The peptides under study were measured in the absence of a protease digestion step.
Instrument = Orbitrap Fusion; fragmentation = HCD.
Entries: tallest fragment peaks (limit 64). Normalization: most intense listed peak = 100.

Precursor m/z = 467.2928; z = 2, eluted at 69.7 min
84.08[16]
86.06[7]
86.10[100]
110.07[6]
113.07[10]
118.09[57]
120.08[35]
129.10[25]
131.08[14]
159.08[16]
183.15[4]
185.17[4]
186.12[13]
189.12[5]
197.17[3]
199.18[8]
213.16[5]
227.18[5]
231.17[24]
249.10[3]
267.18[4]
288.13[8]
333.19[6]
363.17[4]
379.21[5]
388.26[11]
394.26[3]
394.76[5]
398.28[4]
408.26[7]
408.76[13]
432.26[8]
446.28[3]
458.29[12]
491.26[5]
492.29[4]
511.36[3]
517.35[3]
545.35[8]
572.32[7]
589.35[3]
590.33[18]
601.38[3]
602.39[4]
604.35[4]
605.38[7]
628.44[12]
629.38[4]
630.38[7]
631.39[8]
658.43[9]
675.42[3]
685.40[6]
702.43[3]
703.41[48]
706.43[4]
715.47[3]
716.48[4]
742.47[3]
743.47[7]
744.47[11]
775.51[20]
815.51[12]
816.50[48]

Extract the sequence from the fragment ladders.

The precursor at m/z 467.2928, charge 2+, has a neutral mass of 932.571 Da.

y series (read from the C-terminus; start 19.018, water plus a proton):
y1 118.09: +99.07 = V
y2 231.17: +113.08 = L/I
y? 628.44: +397.27 = a stretch that the mass alone does not identify
y? 775.51: +147.07 = F
What is left from the last y ion to MH+: 158.07 = possibly A + S, or G + T (order not shown)

b ladder as read from the N-terminus, with a proton (1.007) as the base:
b2 159.08: +158.07 = possibly A + S, or G + T (order not shown)
b4 363.17: +204.09 = possibly F + G (order not shown)
b5 491.26: +128.09 = K
b6 590.33: +99.07 = V
b7 703.41: +113.08 = L/I
b8 816.50: +113.09 = L/I
What is left from the last b ion to MH+ less water: 99.07 = V

b 363.17 plus y 628.44 differs from the neutral mass plus two protons by 57.02 = G

So far the sequence reads (158.07 Da)FGKVLLV, with masses in place of the unread parts. L is written for L/I.

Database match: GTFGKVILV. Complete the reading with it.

158.07: GT, 158.069 by calculation
Calculated mass 932.570 Da; observed 932.571 Da.

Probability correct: 0.99
Assigned peaks:
  84.08 immonium K-NH3
  86.10 immonium L/I
  118.09 y1
  120.08 immonium F
  131.08 a2
  159.08 b2
  186.12 int GK
  199.18 int IL-CO
  213.16 y2-H2O
  227.18 int IL
  231.17 y2
  288.13 b3-H2O
  333.19 int FGK
  363.17 b4
  388.26 y7++
  398.28 int GKVI
  408.76 b8++
  432.26 int FGKV
  458.29 prec-H2O++
  491.26 b5
  572.32 b6-H2O
  590.33 b6
  628.44 y6
  675.42 a7
  685.40 b7-H2O
  703.41 b7
  775.51 y7
  816.50 b8